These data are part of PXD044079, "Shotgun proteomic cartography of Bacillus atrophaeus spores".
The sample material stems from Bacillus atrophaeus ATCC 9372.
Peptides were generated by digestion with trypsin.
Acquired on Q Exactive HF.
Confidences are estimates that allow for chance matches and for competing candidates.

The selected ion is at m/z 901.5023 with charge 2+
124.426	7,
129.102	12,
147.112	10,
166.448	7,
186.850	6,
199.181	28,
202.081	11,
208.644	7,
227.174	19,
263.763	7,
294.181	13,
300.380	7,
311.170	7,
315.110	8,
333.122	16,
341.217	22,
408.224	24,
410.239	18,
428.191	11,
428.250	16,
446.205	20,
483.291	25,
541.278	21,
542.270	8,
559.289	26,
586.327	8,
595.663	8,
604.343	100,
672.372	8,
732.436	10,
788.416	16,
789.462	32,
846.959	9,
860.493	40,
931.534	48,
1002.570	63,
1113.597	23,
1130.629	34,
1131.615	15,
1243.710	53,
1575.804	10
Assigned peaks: 147.112 y1 +K; 294.181 y2 +F; 408.224 y3 +N; 604.343 y5 +PV; 732.436 y6 +K; 789.462 y7 +G; 860.493 y8 +A; 931.534 y9 +A; 1002.570 y10 +A; 1130.629 y11 +Q; 1243.710 y12 +L; 788.416 y15++ +NSM; 227.174 b2 +II; 341.217 b3 +N; 428.250 b4 +S; 559.289 b5 +M; 672.372 b6 +L; 129.102 y1-H2O; 1113.597 y11-NH3; 410.239 b4-H2O; 541.278 b5-H2O; 199.181 a2; 202.081 internal NS; 311.170 internal PVN; 315.110 internal NSM-H2O; 333.122 internal NSM; 446.205 internal INSM
Hits:
1) IINSMLQAAAGKPVNFK | 99%
PTMs: none
Monoisotopic mass: 1800.9920 Da
Intensity explained: 84%
Bonds covered: 14 of 16
Protein match: Global transcriptional regulator CodY (codY, A0ABM5LW92)
Location: 9-25
Order not shown by the fragments: P13-V14